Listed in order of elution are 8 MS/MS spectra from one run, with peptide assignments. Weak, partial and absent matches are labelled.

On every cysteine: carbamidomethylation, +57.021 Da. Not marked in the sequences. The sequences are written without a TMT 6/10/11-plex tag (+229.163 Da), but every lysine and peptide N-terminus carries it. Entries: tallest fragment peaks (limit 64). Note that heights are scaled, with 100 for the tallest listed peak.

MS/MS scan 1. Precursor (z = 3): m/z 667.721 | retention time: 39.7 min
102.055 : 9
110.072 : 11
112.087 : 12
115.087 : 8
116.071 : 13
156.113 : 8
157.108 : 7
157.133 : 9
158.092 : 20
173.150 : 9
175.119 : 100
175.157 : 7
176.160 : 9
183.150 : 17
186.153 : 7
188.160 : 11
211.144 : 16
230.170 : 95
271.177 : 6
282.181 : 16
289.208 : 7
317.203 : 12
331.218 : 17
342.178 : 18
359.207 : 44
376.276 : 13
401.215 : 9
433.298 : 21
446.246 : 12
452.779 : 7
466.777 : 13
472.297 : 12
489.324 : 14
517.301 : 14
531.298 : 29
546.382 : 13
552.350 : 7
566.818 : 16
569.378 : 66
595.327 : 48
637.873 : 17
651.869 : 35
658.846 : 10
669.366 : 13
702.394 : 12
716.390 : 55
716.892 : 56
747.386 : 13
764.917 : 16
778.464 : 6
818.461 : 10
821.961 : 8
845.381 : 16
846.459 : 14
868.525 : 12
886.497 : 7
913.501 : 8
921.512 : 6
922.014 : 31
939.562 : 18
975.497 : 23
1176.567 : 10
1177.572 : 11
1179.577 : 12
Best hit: SEKEEAGLEPLALR isolated at M+1, 0.99
Intensity explained: 58%
Fragment matches:
ion	m/z
imm E	102.055
imm R-NH3	112.087
y1-H2O	157.108
y1-NH3	158.092
y1	175.119
internal-PL-CO	183.150
internal-PL	211.144
whole tag	230.170
y2-NH3	271.177
internal-PLA	282.181
a1	289.208
b1	317.203
b2	446.246
b4++	466.777
b5++	531.298
y5-NH3	552.350
b6++	566.818
y5	569.378
b7++	595.327
b8++	651.869
b9++	716.390
b9++ 13C	716.892
b10++	764.917
y8	868.525
y9	939.562

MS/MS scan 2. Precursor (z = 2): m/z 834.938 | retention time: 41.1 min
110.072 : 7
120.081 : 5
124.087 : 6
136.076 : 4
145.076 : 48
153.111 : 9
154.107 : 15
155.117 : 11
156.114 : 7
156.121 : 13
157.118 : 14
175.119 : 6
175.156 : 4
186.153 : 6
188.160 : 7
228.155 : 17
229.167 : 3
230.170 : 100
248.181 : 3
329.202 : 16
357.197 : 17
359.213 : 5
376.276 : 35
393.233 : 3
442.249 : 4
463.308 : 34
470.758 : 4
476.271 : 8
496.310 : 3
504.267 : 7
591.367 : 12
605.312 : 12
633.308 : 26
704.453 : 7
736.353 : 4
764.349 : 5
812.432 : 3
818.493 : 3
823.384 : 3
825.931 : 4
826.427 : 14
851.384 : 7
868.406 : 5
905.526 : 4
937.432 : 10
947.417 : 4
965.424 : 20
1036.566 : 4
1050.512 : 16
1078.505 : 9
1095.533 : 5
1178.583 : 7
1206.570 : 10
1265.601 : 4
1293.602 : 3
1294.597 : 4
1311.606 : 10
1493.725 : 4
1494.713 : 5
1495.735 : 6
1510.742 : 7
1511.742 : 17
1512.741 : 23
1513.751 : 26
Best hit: EFE(-18.01)M(+15.99)SNLQSK, 0.85
Intensity explained: 45%
Fragment matches:
ion	m/z
imm F	120.081
whole tag	230.170
b1	359.213
y1	376.276
y2	463.308
y3	591.367
y4	704.453
a4	736.353
b4	764.349
y5	818.493
a5	823.384
prec-H2O++	825.931
prec-NH3++	826.427
b5	851.384
y6	905.526
a6	937.432
b6-H2O	947.417
b6	965.424
a7	1050.512
b7	1078.505
b8	1206.570
a9	1265.601
b9	1293.602
b9 13C	1294.597

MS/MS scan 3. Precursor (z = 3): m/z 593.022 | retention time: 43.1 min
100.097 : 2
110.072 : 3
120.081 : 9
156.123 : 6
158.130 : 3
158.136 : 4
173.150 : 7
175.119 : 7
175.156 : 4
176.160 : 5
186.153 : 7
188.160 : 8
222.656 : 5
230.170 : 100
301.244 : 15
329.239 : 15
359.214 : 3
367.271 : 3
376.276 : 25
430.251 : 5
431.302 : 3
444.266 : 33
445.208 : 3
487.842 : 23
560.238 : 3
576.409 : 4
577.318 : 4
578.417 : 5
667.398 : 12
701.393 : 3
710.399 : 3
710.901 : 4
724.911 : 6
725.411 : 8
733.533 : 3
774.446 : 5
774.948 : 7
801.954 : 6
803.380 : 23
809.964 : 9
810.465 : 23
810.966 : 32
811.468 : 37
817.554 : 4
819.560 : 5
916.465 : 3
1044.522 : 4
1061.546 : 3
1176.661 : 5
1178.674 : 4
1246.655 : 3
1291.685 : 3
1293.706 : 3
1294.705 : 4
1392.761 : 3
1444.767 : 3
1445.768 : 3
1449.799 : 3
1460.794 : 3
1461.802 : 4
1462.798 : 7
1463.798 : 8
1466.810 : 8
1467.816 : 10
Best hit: VDFD(-18.01)DIQKK, 0.45; VDFDD(-18.01)IQKK, 0.45
The peaks do not settle the modification site.
Fragment matches under the best match:
ion	m/z
imm F	120.081
whole tag	230.170
a1	301.244
b1	329.239
y2++	367.271
y1	376.276
y3++	431.302
b2	444.266
y4++	487.842
y7++	667.398
b8++	701.393
y8++	724.911
y8++ 13C	725.411
y2	733.533
b5	803.380
b6	916.465
b7	1044.522

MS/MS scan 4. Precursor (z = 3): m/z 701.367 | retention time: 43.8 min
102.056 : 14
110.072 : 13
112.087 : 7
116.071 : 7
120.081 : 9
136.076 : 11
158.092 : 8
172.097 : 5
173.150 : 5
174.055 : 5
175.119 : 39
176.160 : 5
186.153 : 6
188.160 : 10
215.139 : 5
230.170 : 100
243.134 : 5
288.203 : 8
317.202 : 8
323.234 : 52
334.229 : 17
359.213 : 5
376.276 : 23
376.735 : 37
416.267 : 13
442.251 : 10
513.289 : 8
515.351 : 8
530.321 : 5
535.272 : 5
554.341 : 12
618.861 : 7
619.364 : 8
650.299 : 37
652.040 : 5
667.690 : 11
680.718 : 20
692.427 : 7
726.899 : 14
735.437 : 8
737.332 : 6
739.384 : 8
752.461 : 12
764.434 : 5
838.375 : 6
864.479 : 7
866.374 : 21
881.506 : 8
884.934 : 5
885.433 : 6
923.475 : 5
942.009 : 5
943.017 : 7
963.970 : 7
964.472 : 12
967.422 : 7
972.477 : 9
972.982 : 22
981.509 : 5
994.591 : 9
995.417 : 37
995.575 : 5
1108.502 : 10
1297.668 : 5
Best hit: SW(+31.99)DSEEILEGYKR, 0.90
Intensity explained: 56%
Fragment matches:
ion	m/z
imm E	102.056
imm R-NH3	112.087
imm Y	136.076
y1-NH3	158.092
y1	175.119
whole tag	230.170
b1	317.202
y4++	376.735
y2-NH3	515.351
b2	535.272
y7++	554.341
y8++	618.861
y8++ 13C	619.364
b3	650.299
y10++	726.899
y4-NH3	735.437
b4	737.332
y4	752.461
a5	838.375
y5-NH3	864.479
b5	866.374
y5	881.506
y12-NH3++	884.934
y12-NH3++ 13C	885.433
a6	967.422
y6	994.591
b6	995.417
b7	1108.502

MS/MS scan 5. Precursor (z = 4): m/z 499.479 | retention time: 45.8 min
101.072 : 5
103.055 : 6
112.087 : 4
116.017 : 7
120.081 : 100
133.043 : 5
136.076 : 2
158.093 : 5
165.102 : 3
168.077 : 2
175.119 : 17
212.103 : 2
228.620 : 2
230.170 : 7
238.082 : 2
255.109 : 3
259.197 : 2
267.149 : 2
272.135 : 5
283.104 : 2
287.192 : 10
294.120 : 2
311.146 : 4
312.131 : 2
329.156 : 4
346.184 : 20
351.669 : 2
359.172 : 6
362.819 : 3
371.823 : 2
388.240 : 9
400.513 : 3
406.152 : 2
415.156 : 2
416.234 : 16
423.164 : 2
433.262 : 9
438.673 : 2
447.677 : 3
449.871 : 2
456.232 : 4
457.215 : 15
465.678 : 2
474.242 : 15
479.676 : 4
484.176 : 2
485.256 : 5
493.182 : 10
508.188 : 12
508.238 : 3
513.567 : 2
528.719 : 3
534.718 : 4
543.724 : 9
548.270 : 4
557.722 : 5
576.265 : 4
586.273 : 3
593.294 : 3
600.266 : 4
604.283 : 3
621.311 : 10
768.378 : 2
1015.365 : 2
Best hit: GECQSEGVLFFQGNR and a calcium ion in place of two protons (+37.947 Da), position not fixed by the fragments, 0.90
Fragment matches:
ion	m/z
imm Q	101.072
imm R-NH3	112.087
imm F	120.081
imm C(cam)	133.043
y1-NH3	158.093
y1	175.119
whole tag	230.170
a1	259.197
y2-NH3	272.135
b1	287.192
y3-NH3	329.156
y3	346.184
a2	388.240
b2	416.234
y4-H2O	456.232
y4-NH3	457.215
y4	474.242
a3	548.270
b3	576.265
y5-NH3	604.283
y5	621.311
y6	768.378
b7	1015.365

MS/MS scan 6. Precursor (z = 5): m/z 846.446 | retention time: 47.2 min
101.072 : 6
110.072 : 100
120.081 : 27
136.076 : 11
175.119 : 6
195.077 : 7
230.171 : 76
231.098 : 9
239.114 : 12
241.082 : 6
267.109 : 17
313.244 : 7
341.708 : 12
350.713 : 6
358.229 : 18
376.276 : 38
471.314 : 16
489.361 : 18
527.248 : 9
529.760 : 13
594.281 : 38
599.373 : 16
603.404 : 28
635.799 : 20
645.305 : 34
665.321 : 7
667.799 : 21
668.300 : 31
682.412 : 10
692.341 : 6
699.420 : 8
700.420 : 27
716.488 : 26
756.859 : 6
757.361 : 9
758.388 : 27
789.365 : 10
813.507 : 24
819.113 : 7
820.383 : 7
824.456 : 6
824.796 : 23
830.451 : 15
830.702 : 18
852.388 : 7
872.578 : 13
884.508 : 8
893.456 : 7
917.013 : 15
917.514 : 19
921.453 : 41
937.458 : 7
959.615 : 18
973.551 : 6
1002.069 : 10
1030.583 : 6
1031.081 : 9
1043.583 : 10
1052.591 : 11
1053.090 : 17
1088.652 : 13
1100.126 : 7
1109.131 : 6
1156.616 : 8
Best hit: QLQTLFQEEKELGTLHTEETQEGSQKHEEL isolated at M+1, 0.95
Intensity explained: 42%
Fragment matches:
ion	m/z
imm Q	101.072
imm H	110.072
imm F	120.081
whole tag	230.171
b1	358.229
b2	471.314
y4	527.248
b3	599.373
b4-H2O	682.412
b4	700.420
b5	813.507
y5	884.508
b11++	917.013
b11++ 13C	917.514
y14++	937.458
b12++	973.551
b13++	1002.069
b14-H2O++	1043.583
b14++	1052.591
b14++ 13C	1053.090
b15-H2O++	1100.126
b15++	1109.131
y8	1156.616

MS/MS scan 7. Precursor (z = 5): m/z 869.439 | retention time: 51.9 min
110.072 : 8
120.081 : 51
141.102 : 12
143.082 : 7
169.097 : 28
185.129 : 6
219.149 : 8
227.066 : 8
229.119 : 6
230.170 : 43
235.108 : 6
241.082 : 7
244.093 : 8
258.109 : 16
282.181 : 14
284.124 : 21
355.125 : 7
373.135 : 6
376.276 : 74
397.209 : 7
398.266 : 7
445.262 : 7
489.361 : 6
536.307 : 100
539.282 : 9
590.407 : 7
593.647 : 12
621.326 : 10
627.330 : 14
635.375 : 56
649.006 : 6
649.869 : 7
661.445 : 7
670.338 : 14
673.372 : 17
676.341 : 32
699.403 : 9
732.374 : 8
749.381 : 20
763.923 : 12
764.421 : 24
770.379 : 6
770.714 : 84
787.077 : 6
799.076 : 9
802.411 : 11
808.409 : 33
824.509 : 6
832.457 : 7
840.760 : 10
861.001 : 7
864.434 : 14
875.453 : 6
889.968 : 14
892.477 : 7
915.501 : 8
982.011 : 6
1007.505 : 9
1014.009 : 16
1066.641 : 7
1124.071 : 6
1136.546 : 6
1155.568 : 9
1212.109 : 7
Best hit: KAHCLSE(+14.02)VEHDTM(+15.99)PADLPAIAADFVEDQEVCK, 0.85
Intensity explained: 81%
Fragment matches:
ion	m/z
imm H	110.072
imm F	120.081
internal-PA-CO	141.102
internal-AA	143.082
internal-PA	169.097
internal-AI	185.129
internal-VE	229.119
whole tag	230.170
internal-DQ	244.093
internal-QE	258.109
internal-LPA	282.181
internal-PAD	284.124
internal-EDQ-H2O	355.125
internal-EDQ	373.135
y1	376.276
internal-PADL	397.209
b3++	398.266
y2	536.307
internal-PAIAAD	539.282
b11+++	593.647
b12+++	627.330
y3	635.375
b7++	649.869
b13+++	676.341
b8++	699.403
b15+++	732.374
b9++	763.923
y4	764.421
b16+++	770.714
b17+++	808.409
b10++	832.457
b18+++	840.760
b19+++	864.434
y5-NH3	875.453
b11++	889.968
y5	892.477
y6	1007.505
b13++	1014.009
y7	1136.546
b16++	1155.568
b17++	1212.109

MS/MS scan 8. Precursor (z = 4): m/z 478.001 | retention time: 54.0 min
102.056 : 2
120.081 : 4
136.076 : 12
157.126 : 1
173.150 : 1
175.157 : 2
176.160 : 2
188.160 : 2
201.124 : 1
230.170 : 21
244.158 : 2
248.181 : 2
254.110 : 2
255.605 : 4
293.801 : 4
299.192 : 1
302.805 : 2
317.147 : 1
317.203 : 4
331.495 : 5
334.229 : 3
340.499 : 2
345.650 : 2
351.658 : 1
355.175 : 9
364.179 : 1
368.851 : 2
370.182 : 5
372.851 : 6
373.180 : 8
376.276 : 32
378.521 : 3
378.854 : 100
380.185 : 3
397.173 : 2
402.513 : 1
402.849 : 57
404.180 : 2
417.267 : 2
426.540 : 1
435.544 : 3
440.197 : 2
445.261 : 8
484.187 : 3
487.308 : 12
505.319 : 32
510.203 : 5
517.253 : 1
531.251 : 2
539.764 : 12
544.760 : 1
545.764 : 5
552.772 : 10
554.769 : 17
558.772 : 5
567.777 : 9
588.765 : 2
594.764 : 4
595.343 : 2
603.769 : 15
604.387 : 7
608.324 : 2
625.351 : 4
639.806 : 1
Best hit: SQYNFIADVVEK with a calcium ion in place of two protons (+37.947 Da) (unlocalised), 0.90
Fragment matches:
ion	m/z
imm E	102.056
imm F	120.081
imm Y	136.076
whole tag	230.170
y2-H2O++	244.158
b1	317.203
y1	376.276
a2	417.267
b2	445.261
y2-H2O	487.308
y2	505.319
y3	604.387
b3	608.324

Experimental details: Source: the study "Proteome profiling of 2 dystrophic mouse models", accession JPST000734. The sample comes from Mus musculus. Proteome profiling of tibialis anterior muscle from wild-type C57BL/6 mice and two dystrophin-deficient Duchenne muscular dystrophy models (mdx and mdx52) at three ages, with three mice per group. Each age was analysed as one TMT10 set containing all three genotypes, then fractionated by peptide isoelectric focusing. Proteins were cut into peptides with trypsin. Instrument: Q Exactive, HCD.